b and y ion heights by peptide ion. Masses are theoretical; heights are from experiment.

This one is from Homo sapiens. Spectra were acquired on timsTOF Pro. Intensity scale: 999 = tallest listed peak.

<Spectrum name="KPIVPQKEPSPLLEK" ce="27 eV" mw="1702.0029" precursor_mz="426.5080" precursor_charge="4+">
<mz>226.155 339.239 389.239 396.261 438.307 502.324 509.308 599.376 663.419 783.461 791.514 920.556</mz>
<RelativeIntensity>577 707 192 792 999 392 730 461 392 207 154 192</RelativeIntensity>
<annotation>"b2" "b3" "y3" "b7^2+" "b4" "y4" "b9^2+" "y5" "b6" "y7" "b7" "b8"</annotation>
</Spectrum>

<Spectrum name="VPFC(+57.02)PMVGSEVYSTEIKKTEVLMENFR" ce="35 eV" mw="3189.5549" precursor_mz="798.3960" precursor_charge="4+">
<mz>322.187 344.197 436.230 504.228 565.273 601.280 633.829 696.313 697.877 732.321 754.419 809.397 818.940 831.389 869.464 888.411 908.466 912.980 975.443 994.512 1037.508 1044.046 1104.485 1108.567 1138.556 1180.594 1203.554 1248.132 1266.651</mz>
<RelativeIntensity>599 657 514 742 585 514 999 435 450 507 735 828 407 371 350 307 457 535 628 685 300 193 442 464 378 542 143 342 214</RelativeIntensity>
<annotation>"y2" "b3" "y3" "b4" "y4" "b5" "y10^2+" "y5" "y11^2+" "b6" "y12^2+" "y6" "y13^2+" "b7" "y14^2+" "b8" "y7" "y15^2+" "b9" "y16^2+" "y8" "y17^2+" "b10" "y18^2+" "y9" "y20^2+" "b11" "b22^2+" "y10"</annotation>
</Spectrum>

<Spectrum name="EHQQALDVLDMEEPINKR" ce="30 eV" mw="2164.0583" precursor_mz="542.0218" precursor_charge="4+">
<mz>297.635 314.200 395.167 411.691 417.257 508.763 523.226 530.341 566.277 594.263 622.819 627.394 672.353 707.347 729.867 756.436 822.374 885.479 921.442 1018.515 1131.546</mz>
<RelativeIntensity>999 500 616 691 599 958 491 533 658 450 658 882 916 599 758 566 807 766 483 533 375</RelativeIntensity>
<annotation>"b5^2+" "y5^2+" "b3" "b7^2+" "y3" "y8^2+" "b4" "y4" "y9^2+" "b5" "y10^2+" "y5" "y11^2+" "b6" "y12^2+" "y6" "b7" "y7" "b8" "y17^2+" "y9"</annotation>
</Spectrum>

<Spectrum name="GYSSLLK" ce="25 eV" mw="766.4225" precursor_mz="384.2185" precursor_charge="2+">
<mz>260.197 373.281 460.313 547.345 710.408</mz>
<RelativeIntensity>200 342 227 999 227</RelativeIntensity>
<annotation>"y2" "y3" "y4" "y5" "y6"</annotation>
</Spectrum>